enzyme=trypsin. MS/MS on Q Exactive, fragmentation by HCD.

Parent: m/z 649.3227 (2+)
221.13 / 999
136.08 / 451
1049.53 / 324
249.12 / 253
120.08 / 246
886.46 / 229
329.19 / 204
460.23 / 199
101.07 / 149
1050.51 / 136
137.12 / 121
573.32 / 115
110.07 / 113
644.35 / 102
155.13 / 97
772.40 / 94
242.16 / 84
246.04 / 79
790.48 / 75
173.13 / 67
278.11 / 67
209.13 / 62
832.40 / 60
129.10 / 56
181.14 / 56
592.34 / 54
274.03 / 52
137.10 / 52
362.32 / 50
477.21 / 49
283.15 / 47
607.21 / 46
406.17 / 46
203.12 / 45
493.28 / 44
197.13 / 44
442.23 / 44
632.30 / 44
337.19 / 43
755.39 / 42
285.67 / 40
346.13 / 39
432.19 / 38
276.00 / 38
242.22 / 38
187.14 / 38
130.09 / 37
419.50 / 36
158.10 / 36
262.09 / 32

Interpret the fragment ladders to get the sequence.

The precursor at m/z 649.3227, charge 2+, has a neutral mass of 1296.631 Da.

From a start of water plus a proton (19.018), the y ions read from the C-terminal end:
y1 155.13: +136.11 = K(+8.01)
y2 242.16: +87.03 = S
y3 329.19: +87.03 = S
y4 460.23: +131.04 = M
y5 573.32: +113.09 = L/I
y6 644.35: +71.03 = A
y7 772.40: +128.05 = Q
y8 886.46: +114.06 = N
y9 1049.53: +163.07 = Y
Final y -> MH+: 248.11 = a gap that fits F + T (order open)

Together the steps give [gap 248.11]YNQALMSSK[+8.0142], with each open stretch written as its mass. Each L may be isoleucine.

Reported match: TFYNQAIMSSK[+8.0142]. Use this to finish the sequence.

248.11 = TF (calculated 248.116)
Its calculated mass is 1296.626 Da, and the precursor gives 1296.631.

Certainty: 99%
Fragment assignments: a2 at 221.13, imm Y at 136.08, y9 at 1049.53, b2 at 249.12, imm F at 120.08, y8 at 886.46, y3 at 329.19, y4 at 460.23, imm Q at 101.07, y1-18 at 137.12, y5 at 573.32, y6 at 644.35, y1 at 155.13, y7 at 772.40, y2 at 242.16, int. YN at 278.11, int. YNQA at 477.21, int. YNQ at 406.17, y4-18 at 442.23, y7-17 at 755.39